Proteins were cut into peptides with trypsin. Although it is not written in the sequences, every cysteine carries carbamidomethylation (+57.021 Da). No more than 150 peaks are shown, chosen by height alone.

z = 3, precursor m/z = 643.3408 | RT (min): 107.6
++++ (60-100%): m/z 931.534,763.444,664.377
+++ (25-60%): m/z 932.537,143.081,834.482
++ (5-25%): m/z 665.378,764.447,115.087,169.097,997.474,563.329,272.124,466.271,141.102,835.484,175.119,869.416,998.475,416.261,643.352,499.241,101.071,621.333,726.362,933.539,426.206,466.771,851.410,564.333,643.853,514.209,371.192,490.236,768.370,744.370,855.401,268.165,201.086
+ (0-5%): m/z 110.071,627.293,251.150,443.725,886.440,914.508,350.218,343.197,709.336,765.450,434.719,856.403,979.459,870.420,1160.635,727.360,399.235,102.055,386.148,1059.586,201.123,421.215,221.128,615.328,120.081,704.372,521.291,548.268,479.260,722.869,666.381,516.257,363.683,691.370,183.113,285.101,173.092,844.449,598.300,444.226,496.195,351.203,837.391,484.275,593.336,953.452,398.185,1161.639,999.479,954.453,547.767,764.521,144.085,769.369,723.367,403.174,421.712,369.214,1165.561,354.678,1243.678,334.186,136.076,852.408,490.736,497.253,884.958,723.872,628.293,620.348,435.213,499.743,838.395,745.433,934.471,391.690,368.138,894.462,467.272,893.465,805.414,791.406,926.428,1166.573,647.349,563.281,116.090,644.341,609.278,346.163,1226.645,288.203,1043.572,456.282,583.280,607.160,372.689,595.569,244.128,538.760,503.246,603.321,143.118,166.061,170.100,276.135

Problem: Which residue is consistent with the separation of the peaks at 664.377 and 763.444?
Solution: Here the gap is 99.067, a match for valine (V) with its residue mass of 99.068.

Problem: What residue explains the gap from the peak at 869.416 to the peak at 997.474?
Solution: Difference 128.058, in line with glutamine (Q) (residue mass 128.059).

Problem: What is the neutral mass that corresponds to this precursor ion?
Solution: 1927.001 Da = 3 × (m/z − 1.00728).

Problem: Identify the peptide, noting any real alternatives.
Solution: AAEVLHM(ox)TQPAVTFQIR, probability 0.99

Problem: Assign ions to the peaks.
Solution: 101.071 -> imm. Q | 102.055 -> imm. E | 110.071 -> imm. H | 115.087 -> a2 | 116.090 -> a2+i | 120.081 -> imm. F | 141.102 -> int PA-28 | 143.081 -> b2 | 144.085 -> b2+i | 169.097 -> int PA | 170.100 -> int PA+i | 173.092 -> int AE-28 | 175.119 -> y1 | 183.113 -> int VT-18 | 201.086 -> int AE | 201.123 -> int VT | 244.128 -> a3 | 251.150 -> int LH | 268.165 -> int PAV | 272.124 -> b3 | 276.135 -> int FQ | 285.101 -> int HM(ox) | 288.203 -> y2 | 343.197 -> a4 | 350.218 -> int VLH | 368.138 -> int HM(ox)T-18 | 369.214 -> int PAVT | 371.192 -> b4 | 386.148 -> int HM(ox)T | 398.185 -> int LHM(ox) | 399.235 -> y3-17 | 416.261 -> y3 | 426.206 -> b8-18^2 | 435.213 -> b8^2 | 456.282 -> a5 | 466.271 -> y8^2 | 466.771 -> y8^2+i | 467.272 -> y8^2+2i | 479.260 -> int EVLH | 484.275 -> b5 | 490.236 -> b9-18^2 | 490.736 -> b9-18^2+i | 497.253 -> int VLHM(ox) | 499.241 -> b9^2 | 499.743 -> b9^2+i | 514.209 -> int HM(ox)TQ | 521.291 -> y9-18^2 | 538.760 -> b10-18^2 | 547.767 -> b10^2 | 563.329 -> y4 | 564.333 -> y4+i | 583.280 -> b11^2 | 593.336 -> a6 | 603.321 -> b6-18 | 621.333 -> b6 | 644.341 -> int PAVTFQ | 647.349 -> y5-17 | 664.377 -> y5 | 665.378 -> y5+i | 666.381 -> y5+2i | 704.372 -> b7-64 | 722.869 -> y12^2 | 723.367 -> y12^2+i | 723.872 -> y12^2+2i | 745.433 -> y6-18 | 763.444 -> y6 | 764.447 -> y6+i | 765.450 -> y6+2i | 768.370 -> b7 | 769.369 -> b7+i | 805.414 -> b8-64 | 834.482 -> y7 | 835.484 -> y7+i | 851.410 -> b8-18 | 852.408 -> b8-18+i | 869.416 -> b8 | 870.420 -> b8+i | 884.958 -> y15-17^2 | 893.465 -> y15^2 | 914.508 -> y8-17 | 931.534 -> y8 | 932.537 -> y8+i | 933.539 -> y8+2i | 979.459 -> b9-18 | 997.474 -> b9 | 998.475 -> b9+i | 999.479 -> b9+2i | 1059.586 -> y9 | 1160.635 -> y10 | 1161.639 -> y10+i | 1165.561 -> b11 | 1166.573 -> b11+i | 1243.678 -> y11-64